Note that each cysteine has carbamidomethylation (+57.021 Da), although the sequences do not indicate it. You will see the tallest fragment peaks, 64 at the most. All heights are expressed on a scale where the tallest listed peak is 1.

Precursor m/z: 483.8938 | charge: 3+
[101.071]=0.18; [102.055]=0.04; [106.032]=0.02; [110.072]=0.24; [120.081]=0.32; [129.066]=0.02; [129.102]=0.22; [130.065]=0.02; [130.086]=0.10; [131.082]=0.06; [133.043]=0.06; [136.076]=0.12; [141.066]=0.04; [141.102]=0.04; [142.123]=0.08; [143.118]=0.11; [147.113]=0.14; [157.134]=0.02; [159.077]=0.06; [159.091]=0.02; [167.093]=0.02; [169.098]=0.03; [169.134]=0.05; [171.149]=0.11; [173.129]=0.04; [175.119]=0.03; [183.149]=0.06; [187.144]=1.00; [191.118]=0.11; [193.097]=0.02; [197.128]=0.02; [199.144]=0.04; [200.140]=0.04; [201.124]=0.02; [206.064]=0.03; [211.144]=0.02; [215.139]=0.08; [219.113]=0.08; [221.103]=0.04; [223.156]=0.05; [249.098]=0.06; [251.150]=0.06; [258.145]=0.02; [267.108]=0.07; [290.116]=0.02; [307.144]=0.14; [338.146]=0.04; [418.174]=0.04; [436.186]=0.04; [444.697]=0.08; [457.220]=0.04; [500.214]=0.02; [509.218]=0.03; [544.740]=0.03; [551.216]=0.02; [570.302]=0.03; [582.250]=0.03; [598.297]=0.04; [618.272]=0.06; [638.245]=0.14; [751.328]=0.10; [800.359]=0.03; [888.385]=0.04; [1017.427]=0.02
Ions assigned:
147.113: y1 +K
307.144: y2 +C
436.186: y3 +E
551.216: y4 +D
638.245: y5 +S
751.328: y6 +I
888.385: y7 +H
444.697: y7++
1017.427: y8 +E
509.218: y8++
544.740: y9++ +A
618.272: y10++ +F
215.139: b2 +TI
129.102: y1-H2O
130.086: y1-NH3
290.116: y2-NH3
418.174: y3-H2O
267.108: y4-H2O++
500.214: y8-H2O++
197.128: b2-H2O
187.144: a2
173.129: int. IS-CO
191.118: int. FA-CO
201.124: int. IS
219.113: int. FA
223.156: int. HI-CO
251.150: int. HI
338.146: int. AEH
102.055: imm(E)
110.072: imm(H)
120.081: imm(F)
133.043: imm(C(cam))
Possible sequences:
* TIFAEHISDECK - 99%
PTMs: only the fixed ones | Elemental formula: C62H96N16O22S | Theoretical neutral mass: 1448.6606 Da | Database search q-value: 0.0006 | From protein: Large ribosomal subunit protein uL3 (PAL_GLEAN10007273, L5K8I5) | Position in protein: 122-133 | Observed mass: 1448.660 Da

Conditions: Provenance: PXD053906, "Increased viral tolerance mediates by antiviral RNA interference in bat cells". Sample origin: Pteropus alecto. The sample: strain: PaKi (bat kidney cell line); material: cell lysate immunoprecipitate; treatment: Sindbis virus (SINV-GFP) infection; dose: MOI 0.5; time: 24 h post infection; extract: J2 anti-dsRNA antibody pull-down. Proteins were cut into peptides with trypsin. Tandem mass spectra were obtained on Q Exactive HF by means of HCD fragmentation.